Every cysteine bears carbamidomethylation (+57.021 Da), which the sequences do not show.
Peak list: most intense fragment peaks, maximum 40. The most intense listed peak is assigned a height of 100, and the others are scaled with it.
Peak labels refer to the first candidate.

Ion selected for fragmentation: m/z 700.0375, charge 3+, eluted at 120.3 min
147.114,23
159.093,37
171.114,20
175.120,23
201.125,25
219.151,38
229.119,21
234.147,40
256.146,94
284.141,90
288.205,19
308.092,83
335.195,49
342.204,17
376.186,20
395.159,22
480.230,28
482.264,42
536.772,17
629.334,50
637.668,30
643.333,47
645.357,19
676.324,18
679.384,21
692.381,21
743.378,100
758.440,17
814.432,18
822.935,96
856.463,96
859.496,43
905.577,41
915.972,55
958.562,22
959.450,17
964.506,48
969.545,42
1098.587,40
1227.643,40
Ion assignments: y1 (147.114); b2 (171.114); y2 (234.147); internal PW-CO (256.146); internal PW (284.141); y3 (335.195); y4 (482.264); y5 (629.334); y16 3+ (643.333); b7 (743.378); y14 2+ (822.935); y7 (856.463); y15 2+ (915.972); y16 2+ (964.506); y8 (969.545); y9 (1098.587); y10 (1227.643)
Peptide: GLPWSTTKEEILNFFTSK, 0.99
Molecular formula: C98H148N22O29
Calculated monoisotopic mass: 2097.0783 Da
Precursor error: +5.9 ppm
Bond coverage: 13 of 17
Order taken from the database: G1-L2, S5-T7, L12-N13

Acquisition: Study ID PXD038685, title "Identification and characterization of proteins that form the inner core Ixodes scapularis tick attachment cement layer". The study's record names Ixodes scapularis and Oryctolagus cuniculus. Conditions of this sample: extract: urea protein extract, trypsin digest. Protease used: trypsin. Spectra were acquired on Q Exactive HF.